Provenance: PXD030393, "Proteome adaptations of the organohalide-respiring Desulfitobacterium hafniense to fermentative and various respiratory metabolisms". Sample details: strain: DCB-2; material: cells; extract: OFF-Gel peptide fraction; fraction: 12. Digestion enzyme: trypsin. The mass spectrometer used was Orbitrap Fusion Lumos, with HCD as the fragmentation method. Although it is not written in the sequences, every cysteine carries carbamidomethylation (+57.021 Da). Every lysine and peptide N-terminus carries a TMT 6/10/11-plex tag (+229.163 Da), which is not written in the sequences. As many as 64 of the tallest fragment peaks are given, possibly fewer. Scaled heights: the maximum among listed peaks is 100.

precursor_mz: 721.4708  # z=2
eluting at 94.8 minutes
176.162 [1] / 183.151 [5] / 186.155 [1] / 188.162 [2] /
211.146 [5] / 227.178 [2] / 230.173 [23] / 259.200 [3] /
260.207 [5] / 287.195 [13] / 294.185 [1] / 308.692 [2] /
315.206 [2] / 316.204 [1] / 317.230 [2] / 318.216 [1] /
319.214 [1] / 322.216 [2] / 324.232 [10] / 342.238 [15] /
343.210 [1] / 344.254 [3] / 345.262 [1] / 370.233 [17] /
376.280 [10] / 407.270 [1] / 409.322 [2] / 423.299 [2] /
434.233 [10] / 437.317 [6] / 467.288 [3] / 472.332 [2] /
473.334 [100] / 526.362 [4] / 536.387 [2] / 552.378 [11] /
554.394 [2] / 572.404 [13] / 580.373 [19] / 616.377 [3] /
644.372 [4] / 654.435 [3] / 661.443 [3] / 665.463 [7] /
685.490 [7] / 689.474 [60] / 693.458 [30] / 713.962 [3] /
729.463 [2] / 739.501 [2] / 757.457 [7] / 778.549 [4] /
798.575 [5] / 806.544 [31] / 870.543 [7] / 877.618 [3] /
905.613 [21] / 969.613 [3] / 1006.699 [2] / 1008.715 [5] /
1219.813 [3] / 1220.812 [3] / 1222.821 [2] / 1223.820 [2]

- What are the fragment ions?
  230.173 -> tag ion | 259.200 -> a1 | 287.195 -> b1 | 324.232 -> int PIL | 370.233 -> b2-CH4SO | 376.280 -> y1 | 423.299 -> int LLVP | 434.233 -> b2 | 437.317 -> int PILL | 467.288 -> b3-CH4SO | 473.334 -> y2 | 536.387 -> int PILLV | 554.394 -> y3-H2O | 572.404 -> y3 | 580.373 -> b4-CH4SO | 616.377 -> a4 | 644.372 -> b4 | 685.490 -> y4 | 689.474 -> precursor-CH4SO++ | 693.458 -> b5-CH4SO | 729.463 -> a5 | 757.457 -> b5 | 798.575 -> y5 | 806.544 -> b6-CH4SO | 870.543 -> b6 | 905.613 -> b7-CH4SO | 969.613 -> b7 | 1008.715 -> y7

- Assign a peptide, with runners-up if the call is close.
  GM(+15.99)PILLVPK
Match probability: 0.99
Alternatives: none in contention

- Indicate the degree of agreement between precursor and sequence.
  The calculated m/z equals 721.4645; accordingly, the error equals +8.8 ppm.

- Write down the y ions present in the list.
  y1, y2, y3, y4, y5 and y7.

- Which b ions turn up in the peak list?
  b1, b2, b4, b5, b6 and b7.

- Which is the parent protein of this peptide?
  Ig domain protein (Dhaf_4481, B8FWI4), residues 178 to 186.